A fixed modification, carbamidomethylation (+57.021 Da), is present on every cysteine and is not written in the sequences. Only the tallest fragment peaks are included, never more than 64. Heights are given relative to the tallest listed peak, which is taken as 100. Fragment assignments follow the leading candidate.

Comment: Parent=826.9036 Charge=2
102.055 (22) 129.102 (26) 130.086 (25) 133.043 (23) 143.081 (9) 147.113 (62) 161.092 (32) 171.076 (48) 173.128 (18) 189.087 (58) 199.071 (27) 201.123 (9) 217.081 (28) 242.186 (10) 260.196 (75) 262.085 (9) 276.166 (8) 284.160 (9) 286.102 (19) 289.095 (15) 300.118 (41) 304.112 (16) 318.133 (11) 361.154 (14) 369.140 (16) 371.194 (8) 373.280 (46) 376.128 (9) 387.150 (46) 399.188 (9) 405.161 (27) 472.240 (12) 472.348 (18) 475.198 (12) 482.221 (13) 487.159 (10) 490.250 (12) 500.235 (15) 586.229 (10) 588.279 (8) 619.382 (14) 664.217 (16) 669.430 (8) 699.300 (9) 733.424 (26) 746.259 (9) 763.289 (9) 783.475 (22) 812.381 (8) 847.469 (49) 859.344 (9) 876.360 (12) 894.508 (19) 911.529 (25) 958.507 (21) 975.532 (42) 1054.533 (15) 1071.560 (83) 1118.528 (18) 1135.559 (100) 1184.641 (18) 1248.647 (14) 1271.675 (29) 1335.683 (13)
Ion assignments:
y1 +K: 147.113
y2 +L: 260.196
y3 +I: 373.280
y4 +V: 472.348
y5 +M[Oxidation]: 619.382
y6 +N: 733.424
y7 +N: 847.469
y8 +Q: 975.532
y9 +C: 1135.559
y10 +L: 1248.647
y11 +S: 1335.683
b2 +TS: 189.087
b3 +E: 318.133
b4 +S: 405.161
y1-H2O: 129.102
y1-NH3: 130.086
y2-H2O: 242.186
y6-CH4SO: 669.430
y7-CH4SO: 783.475
y8-CH4SO: 911.529
y8-NH3: 958.507
y9-CH4SO: 1071.560
y9-NH3: 1118.528
y10-CH4SO: 1184.641
y11-CH4SO: 1271.675
b2-H2O: 171.076
b3-H2O: 300.118
b4-H2O: 387.150
b5-H2O: 500.235
a2: 161.092
SL-CO internal: 173.128
SE-H2O internal: 199.071
SL internal: 201.123
SE internal: 217.081
NM[Oxidation] internal: 262.085
SES-H2O internal: 286.102
CQ internal: 289.095
SES internal: 304.112
SLC internal: 361.154
NNM[Oxidation] internal: 376.128
NNM[Oxidation]V internal: 475.198
imm E: 102.055
imm C(cam): 133.043
Sequences that fit:
#1 TSESLCQNNM[Oxidation]VILK	0.99
Theoretical neutral mass: 1651.7909 Da | Precursor neutral mass: 1651.793 Da

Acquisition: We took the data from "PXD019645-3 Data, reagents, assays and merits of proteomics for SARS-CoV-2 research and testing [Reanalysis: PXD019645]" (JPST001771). Conditions of this sample: material: cells. Peptides were produced with trypsin as the protease. The mass spectrometer was Orbitrap Fusion Lumos.